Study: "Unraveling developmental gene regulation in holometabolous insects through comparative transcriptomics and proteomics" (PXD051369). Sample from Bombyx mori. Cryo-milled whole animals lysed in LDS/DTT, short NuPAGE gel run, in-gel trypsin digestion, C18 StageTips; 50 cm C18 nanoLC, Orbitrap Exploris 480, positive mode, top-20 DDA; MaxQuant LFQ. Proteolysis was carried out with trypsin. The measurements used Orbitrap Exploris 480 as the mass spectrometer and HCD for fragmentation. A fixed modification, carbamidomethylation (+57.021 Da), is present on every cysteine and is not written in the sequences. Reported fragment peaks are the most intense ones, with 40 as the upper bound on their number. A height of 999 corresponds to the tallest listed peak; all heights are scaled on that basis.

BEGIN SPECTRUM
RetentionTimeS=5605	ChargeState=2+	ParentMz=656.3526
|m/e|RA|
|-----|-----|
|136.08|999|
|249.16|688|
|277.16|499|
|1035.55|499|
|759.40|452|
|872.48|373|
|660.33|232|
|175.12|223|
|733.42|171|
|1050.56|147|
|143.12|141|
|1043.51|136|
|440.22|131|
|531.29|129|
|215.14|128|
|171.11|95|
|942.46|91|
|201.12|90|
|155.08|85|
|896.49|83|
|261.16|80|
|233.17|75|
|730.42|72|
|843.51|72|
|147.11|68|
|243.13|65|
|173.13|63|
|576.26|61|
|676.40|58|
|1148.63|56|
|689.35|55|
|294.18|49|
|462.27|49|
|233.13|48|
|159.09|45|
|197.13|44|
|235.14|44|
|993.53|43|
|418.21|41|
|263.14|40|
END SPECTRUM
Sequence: YLYLVELQDR
Estimated probability: 0.99
Theoretical neutral mass: 1310.6871 Da | Share of listed intensity explained: 69% | Backbone bonds with an ion: 8 of 9 | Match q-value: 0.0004 | From protein: Malic enzyme (A0A8R2LVZ3) | Residues: 114-123 | Taxon: Bombyx mori
Ion assignments: imm. Y (136.08), a2 (249.16), b2 (277.16), y8 (1035.55), y6 (759.40), y7 (872.48), y5 (660.33), y1 (175.12), b3 (440.22), y4 (531.29), internal-EL-CO (215.14), internal-EL (243.13), y9 (1148.63), y3 (418.21)